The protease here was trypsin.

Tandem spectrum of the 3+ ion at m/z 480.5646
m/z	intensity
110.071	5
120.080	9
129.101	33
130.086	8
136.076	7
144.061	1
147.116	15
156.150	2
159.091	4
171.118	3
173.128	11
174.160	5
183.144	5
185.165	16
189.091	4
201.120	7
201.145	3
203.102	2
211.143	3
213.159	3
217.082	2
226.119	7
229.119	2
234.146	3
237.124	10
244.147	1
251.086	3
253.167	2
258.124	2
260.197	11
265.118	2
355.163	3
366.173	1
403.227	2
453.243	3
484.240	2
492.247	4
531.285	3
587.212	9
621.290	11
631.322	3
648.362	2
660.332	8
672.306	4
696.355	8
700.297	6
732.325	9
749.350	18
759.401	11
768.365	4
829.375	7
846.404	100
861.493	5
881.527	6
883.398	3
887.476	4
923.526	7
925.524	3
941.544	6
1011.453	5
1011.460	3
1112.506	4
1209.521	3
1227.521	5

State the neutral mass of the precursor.
Result 1438.672 Da; calc: (m/z − 1.00728) × 3.

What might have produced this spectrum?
{"VIDTGADHFSYSK": "very high, 99%"}

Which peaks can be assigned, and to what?
129.101 = y1-H2O+, 185.165 = a2+, 120.080 = imm F, 130.086 = y1-NH3+, 136.076 = imm Y, 1011.453 = y9+, 1227.521 = y11+, 110.071 = imm H, 1112.506 = y10+, 768.365 = y6+, 234.146 = y2+, 1209.521 = y11-H2O+, 213.159 = b2+, 883.398 = y7+, 484.240 = y4+

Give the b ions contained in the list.
b2.

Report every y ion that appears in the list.
y2, y4, y6, y7, y9, y10 and y11.